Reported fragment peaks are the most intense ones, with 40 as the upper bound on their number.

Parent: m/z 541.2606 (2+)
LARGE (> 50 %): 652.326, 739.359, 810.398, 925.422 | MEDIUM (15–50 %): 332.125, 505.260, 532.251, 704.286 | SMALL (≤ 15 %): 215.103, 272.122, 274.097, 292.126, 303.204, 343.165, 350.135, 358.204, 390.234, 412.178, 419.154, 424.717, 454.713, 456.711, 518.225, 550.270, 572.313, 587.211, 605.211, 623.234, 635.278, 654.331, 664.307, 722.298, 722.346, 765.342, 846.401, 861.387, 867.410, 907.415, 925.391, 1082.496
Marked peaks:
mz,ion
215.103,VD internal
272.122,b3
303.204,y3
332.125,SFD-H2O internal
343.165,b4
350.135,SFD internal
390.234,y4
412.178,b5-H2O
505.260,y5
532.251,p-H2O++
652.326,y6
739.359,y7
810.398,y8
907.415,y9-H2O
925.422,y9
Call: GVDASFDSVGK
Confidence: confident, 99%
Formula: C46H72N12O18 | Intensity explained: 71% | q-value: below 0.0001 | Measured neutral mass: 1080.507 Da | Order not shown by the fragments: G1-V2, V9-K11

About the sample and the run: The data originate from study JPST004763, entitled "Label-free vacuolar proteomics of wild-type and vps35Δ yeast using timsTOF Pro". organism=Saccharomyces cerevisiae. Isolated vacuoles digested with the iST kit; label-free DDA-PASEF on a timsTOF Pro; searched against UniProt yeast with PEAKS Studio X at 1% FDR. Sample conditions: strain: BY4741; material: isolated vacuoles; genotype: vps35 deletion; time: stationary phase. Digestion enzyme: trypsin. Which instrument? timsTOF Pro.